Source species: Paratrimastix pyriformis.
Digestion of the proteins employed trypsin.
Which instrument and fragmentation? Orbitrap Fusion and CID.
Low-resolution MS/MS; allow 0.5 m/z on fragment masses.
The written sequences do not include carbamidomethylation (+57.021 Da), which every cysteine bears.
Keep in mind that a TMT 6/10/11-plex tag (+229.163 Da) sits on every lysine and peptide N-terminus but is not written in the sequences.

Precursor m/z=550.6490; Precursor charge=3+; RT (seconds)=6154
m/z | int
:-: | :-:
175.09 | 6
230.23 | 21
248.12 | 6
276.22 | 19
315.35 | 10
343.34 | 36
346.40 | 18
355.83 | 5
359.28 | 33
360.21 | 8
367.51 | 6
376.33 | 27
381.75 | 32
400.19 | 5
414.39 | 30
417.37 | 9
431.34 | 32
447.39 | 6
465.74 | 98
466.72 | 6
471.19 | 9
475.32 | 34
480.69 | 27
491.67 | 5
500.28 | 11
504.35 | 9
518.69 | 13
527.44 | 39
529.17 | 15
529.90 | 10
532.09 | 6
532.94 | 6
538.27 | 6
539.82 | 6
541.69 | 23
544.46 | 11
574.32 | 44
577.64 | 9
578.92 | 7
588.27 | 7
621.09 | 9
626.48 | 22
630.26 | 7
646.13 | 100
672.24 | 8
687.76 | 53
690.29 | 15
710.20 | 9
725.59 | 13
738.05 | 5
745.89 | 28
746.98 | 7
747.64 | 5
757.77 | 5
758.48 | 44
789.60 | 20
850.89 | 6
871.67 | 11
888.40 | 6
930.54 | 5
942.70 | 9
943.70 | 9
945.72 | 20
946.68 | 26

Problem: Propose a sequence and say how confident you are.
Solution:
1) PLHNAVVWLDTR, probability 99%

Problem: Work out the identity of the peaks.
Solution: 175.09 (y1), 276.22 (y2), 504.35 (y4), 690.29 (y5), 789.60 (y6), 888.40 (y7), 346.40 (b4^2+), 381.75 (b5^2+), 431.34 (b6^2+), 574.32 (b8^2+), 687.76 (b10^2+), 480.69 (y8^2+ or b7^2+)

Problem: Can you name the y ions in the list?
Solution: y1, y2, y4, y5, y6 and y7.

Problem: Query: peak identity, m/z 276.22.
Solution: It is y2 at m/z 276.22: the last 2 residues (TR), charge 1+.

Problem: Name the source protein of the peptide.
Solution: glycerol kinase (PAPYR_1216, A0ABQ8UWV7), residues 97 to 108.